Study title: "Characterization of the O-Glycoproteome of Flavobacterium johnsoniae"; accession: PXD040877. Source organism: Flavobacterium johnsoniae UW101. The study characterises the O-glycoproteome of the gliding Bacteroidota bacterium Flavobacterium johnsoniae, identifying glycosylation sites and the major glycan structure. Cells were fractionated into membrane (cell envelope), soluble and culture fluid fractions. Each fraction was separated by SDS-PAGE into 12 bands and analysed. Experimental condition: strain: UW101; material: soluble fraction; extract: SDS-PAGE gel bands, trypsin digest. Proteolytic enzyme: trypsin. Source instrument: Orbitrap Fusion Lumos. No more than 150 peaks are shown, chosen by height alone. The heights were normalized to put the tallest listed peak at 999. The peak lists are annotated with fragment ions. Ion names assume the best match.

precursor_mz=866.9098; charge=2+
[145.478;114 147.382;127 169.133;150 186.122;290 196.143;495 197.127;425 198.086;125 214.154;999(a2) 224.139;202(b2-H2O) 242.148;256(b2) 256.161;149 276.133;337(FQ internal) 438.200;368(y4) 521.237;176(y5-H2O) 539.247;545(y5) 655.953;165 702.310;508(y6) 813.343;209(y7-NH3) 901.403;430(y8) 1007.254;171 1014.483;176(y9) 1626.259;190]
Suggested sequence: QIFQSDIAQYTGM[Dioxidation]AK
Posterior probability: 40%
Alternative assignments: something unlisted (60%)